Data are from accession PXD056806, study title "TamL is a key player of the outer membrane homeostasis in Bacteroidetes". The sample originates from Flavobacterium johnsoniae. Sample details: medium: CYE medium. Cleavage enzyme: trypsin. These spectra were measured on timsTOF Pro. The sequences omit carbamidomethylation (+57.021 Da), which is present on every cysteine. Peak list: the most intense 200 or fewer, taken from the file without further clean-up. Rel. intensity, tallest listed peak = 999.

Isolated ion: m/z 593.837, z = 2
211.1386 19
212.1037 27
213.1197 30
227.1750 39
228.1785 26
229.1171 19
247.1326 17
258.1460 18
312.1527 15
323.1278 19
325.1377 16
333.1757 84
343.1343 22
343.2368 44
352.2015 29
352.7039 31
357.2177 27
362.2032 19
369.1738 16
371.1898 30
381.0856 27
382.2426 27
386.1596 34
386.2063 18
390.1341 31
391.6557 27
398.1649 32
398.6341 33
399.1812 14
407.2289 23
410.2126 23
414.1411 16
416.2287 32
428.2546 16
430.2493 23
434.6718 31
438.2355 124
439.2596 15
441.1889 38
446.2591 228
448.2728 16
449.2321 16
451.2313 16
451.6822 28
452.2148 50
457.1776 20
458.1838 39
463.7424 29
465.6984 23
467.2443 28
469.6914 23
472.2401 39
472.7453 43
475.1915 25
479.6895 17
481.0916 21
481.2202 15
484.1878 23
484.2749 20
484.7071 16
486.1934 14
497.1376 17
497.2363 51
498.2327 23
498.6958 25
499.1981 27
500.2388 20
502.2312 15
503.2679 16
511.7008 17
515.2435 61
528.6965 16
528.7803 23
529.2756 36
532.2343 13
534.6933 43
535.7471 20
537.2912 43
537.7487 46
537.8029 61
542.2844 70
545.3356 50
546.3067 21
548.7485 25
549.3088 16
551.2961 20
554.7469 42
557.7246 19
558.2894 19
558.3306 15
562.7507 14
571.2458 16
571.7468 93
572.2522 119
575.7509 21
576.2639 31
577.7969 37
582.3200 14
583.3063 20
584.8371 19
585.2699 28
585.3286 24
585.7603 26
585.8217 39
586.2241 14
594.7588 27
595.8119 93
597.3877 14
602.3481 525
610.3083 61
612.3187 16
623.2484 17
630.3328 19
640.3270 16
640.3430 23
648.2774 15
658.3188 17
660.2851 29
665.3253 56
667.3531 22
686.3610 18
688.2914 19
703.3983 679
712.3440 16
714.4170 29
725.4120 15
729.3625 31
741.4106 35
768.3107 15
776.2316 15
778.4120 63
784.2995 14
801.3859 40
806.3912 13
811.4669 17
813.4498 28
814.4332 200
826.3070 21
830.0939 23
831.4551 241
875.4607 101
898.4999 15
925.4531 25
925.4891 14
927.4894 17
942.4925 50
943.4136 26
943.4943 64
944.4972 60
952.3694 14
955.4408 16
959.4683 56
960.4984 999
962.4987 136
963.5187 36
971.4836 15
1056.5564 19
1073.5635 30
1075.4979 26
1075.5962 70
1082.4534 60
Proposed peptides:
* LIEQTGVIGEK (confident)
Molecular formula: C52H91N13O18; Calculated monoisotopic mass: 1185.6605 Da; Backbone bonds with an ion: 7 of 10; Protein match: Elongation factor Ts (tsf, A5FJI4); Order not fixed by the main ion series: G6-V7, G9-K11
Annotated peaks:
- 227.1750: b2
- 258.1460: y2-H2O
- 333.1757: y3
- 352.2015: y7++
- 371.1898: internal IEQ
- 407.2289: y8-H2O++
- 416.2287: y8++
- 446.2591: y4
- 467.2443: b4-NH3
- 472.2401: y9-NH3++
- 472.7453: y9-NH3++ M+1
- 484.2749: b4
- 528.7803: y10-NH3++
- 537.2912: y10++
- 584.8371: prec-H2O++
- 585.3286: b5
- 602.3481: y6
- 703.3983: y7
- 741.4106: b7
- 813.4498: y8-H2O
- 814.4332: y8-NH3
- 831.4551: y8
- 942.4925: y9-H2O
- 960.4984: y9
- 1056.5564: y10-NH3